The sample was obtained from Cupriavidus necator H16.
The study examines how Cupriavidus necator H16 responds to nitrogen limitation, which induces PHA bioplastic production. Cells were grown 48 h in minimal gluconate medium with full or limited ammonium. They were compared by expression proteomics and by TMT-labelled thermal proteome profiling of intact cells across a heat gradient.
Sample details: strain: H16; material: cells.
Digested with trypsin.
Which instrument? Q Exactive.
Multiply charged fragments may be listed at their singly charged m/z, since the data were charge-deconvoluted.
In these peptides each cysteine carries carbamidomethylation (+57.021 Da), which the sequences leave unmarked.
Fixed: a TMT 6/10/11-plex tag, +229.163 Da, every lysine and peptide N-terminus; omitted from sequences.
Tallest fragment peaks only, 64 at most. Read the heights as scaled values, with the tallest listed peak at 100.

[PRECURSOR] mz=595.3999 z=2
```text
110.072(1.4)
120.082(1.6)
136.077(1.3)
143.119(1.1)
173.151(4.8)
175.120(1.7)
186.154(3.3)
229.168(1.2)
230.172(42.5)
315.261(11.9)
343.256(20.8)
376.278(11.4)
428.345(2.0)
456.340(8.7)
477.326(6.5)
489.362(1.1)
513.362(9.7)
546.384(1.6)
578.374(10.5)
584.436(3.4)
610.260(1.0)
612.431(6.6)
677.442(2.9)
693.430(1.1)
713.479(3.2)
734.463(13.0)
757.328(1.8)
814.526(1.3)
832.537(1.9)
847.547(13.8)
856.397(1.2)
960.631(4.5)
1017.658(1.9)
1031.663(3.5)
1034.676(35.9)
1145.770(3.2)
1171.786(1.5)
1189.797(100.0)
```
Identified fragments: tag ion 230.172; a1 315.261; b1 343.256; y1 376.278; a2 428.345; b2 456.340; y2 477.326; b3 513.362; y3 578.374; a4 584.436; b4 612.431; y4 677.442; b5 713.479; y5 734.463; b6 814.526; y6 847.547; precursor 1189.797
Matches:
1) LLGVTTK: 99%
Error: +0.4 ppm
Matched intensity: 78%
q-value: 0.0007
Protein: Probable extra-cytoplasmic solute receptor (H16_A0563, Q0KE59)
Protein positions: 236-242
Neutral mass: 1188.785 Da